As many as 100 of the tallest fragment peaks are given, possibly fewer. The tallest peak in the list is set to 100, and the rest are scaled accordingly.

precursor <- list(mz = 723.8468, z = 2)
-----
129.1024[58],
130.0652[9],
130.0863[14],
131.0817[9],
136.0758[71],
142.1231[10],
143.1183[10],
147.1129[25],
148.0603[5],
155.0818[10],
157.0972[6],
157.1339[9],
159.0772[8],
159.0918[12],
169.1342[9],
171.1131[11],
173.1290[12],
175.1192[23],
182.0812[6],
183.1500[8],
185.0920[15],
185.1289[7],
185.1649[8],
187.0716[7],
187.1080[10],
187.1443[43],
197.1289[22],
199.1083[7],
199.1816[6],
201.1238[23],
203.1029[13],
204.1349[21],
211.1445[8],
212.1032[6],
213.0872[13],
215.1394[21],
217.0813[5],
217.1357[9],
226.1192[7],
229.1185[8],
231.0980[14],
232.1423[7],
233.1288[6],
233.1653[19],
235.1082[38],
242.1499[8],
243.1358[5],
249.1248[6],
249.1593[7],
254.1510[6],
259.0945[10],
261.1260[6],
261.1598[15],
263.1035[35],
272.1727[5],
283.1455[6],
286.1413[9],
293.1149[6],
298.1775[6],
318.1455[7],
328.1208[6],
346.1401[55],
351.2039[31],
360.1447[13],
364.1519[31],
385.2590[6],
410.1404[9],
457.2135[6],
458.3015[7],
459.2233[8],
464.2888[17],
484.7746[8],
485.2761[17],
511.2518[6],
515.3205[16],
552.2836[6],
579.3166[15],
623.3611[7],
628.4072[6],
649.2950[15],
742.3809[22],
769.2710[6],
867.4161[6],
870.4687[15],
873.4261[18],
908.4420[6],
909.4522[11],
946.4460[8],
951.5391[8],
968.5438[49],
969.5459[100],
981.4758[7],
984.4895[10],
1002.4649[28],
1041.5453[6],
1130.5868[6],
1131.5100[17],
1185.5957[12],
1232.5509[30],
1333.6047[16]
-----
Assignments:
- 147.11: y1 +K
- 204.13: y2 +G
- 351.20: y3 +F
- 464.29: y4 +I
- 579.32: y5 +D
- 742.38: y6 +Y
- 873.43: y7 +M
- 1002.46: y8 +E
- 1131.51: y9 +E
- 1232.55: y10 +T
- 1333.60: y11 +T
- 215.14: b2 +IT
- 129.10: y1-H2O
- 130.09: y1-NH3
- 187.11: y2-NH3
- 197.13: b2-H2O
- 298.18: b3-H2O
- 187.14: a2
- 360.14: TEE internal
- 410.14: MYD internal
- 136.08: imm(Y)
Suggested sequence: ITTEEMYDIFGK
Reliability: 99%
Could also be: none found
Modified residues: none
Chemical formula: C65H99N13O22S
Calculated mass: 1445.6748 Da
Mass error: +2.9 ppm
Explained intensity: 34%
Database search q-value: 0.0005
Measured neutral mass: 1445.679 Da
Stretches of unproven order: none

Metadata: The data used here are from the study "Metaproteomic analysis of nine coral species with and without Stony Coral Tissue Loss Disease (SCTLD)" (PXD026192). Experimental condition: organism: Pseudodiploria clivosa; material: coral nubbin (tissue with skeleton). Digestion of the proteins employed trypsin. The instrument used was Orbitrap Fusion Lumos.